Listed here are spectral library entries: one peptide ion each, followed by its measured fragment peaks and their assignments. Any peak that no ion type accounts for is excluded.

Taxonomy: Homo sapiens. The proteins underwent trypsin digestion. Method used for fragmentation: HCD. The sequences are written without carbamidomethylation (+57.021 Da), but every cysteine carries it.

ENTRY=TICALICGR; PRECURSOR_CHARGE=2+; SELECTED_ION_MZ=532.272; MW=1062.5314
m/z: 74.060 | I: 8.1 a1+
m/z: 86.097 | I: 49.7 imm(L/I)
m/z: 133.043 | I: 20.6 imm(C(cam))
m/z: 157.133 | I: 30.8 internal-AL-CO
m/z: 175.118 | I: 13.0 y1+
m/z: 185.128 | I: 37.0 internal-AL
m/z: 187.144 | I: 100.0 a2+
m/z: 204.079 | I: 11.5 internal-CA-CO
m/z: 215.138 | I: 21.6 b2+
m/z: 232.075 | I: 11.2 internal-CA
m/z: 345.158 | I: 11.9 internal-ICA
m/z: 392.170 | I: 11.2 y3+
m/z: 505.253 | I: 21.9 y4+
m/z: 618.337 | I: 23.4 y5+
m/z: 689.374 | I: 24.1 y6+
m/z: 849.403 | I: 43.3 y7+
Estimated probability: 99%

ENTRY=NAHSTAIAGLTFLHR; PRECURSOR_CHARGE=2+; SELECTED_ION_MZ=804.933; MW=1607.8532
m/z: 175.118 | I: 39.8 y1+
m/z: 225.097 | I: 32.0 internal-HS
m/z: 305.135 | I: 54.6 b3-H2O+
m/z: 312.178 | I: 16.0 y2+
m/z: 323.145 | I: 62.1 b3+
m/z: 410.177 | I: 36.0 b4+
m/z: 493.214 | I: 19.6 b5-H2O+
m/z: 564.251 | I: 24.4 b6-H2O+
m/z: 572.326 | I: 10.9 y4+
m/z: 582.260 | I: 35.7 b6+
m/z: 695.347 | I: 27.2 b7+
m/z: 703.386 | I: 35.3 y13-H2O++
m/z: 712.391 | I: 53.2 y13++
m/z: 712.893 | I: 54.3 y13++ isotope
m/z: 766.381 | I: 16.7 b8+
m/z: 795.924 | I: 32.4 precursor-H2O++
m/z: 796.426 | I: 39.4 precursor-H2O++ isotope
m/z: 843.483 | I: 55.0 y7+
m/z: 914.517 | I: 94.2 y8+
m/z: 1027.602 | I: 55.2 y9+
m/z: 1098.640 | I: 47.0 y10+
m/z: 1199.685 | I: 72.6 y11+
m/z: 1286.718 | I: 100.0 y12+
Estimated probability: 99%